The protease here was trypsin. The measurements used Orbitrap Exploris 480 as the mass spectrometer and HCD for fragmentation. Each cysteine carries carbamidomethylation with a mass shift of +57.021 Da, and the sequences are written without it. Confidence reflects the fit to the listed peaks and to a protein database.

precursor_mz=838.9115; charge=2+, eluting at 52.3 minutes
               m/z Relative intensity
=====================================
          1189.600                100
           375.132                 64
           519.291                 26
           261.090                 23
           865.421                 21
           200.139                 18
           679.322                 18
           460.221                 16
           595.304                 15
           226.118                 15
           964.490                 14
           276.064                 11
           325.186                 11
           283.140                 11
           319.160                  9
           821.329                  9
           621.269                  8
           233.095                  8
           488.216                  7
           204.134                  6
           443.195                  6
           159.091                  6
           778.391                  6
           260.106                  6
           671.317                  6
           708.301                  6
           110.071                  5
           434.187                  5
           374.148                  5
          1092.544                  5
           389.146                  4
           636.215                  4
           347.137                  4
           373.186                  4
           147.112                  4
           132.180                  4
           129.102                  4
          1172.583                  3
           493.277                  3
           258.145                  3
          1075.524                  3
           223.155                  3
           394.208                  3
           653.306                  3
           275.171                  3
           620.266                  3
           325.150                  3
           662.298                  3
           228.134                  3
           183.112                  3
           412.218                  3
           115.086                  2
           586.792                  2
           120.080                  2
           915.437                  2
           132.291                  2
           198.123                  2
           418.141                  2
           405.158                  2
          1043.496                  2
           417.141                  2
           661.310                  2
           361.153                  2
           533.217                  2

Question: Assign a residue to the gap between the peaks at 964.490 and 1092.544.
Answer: The gap comes to 128.054. The residue that fits is glutamine (Q), residue mass 128.059.

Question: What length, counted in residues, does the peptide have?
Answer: 14 residues.

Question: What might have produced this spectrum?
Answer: VCN(deam)IPQVSVCPFQK (confidence 95%)

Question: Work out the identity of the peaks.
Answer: 120.080 = imm F; 129.102 = y1-H2O+; 147.112 = y1+; 198.123 = int. PQ-CO; 200.139 = int. QV-CO; 226.118 = int. PQ; 228.134 = int. QV; 258.145 = y2-NH3+; 260.106 = b2+; 275.171 = y2+; 276.064 = int. CN(deam); 325.186 = int. PQV; 347.137 = a3+; 373.186 = int. PFQ; 375.132 = b3+; 389.146 = int. CN(deam)I; 405.158 = int. CPF; 412.218 = int. PQVS; 460.221 = a4+; 488.216 = b4+; 519.291 = y4+; 533.217 = int. CPFQ; 586.792 = y10-NH3++; 595.304 = y10++; 662.298 = y5-NH3+; 671.317 = int. PQVSVC; 679.322 = y5+; 778.391 = y6+; 865.421 = y7+; 964.490 = y8+; 1075.524 = y9-NH3+; 1092.544 = y9+; 1172.583 = y10-NH3+; 1189.600 = y10+

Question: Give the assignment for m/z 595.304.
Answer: For m/z 595.304, the assignment is y10++: the last 10 residues (PQVSVCPFQK), charge 2+.

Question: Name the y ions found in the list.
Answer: y1, y2, y4, y5, y6, y7, y8, y9 and y10.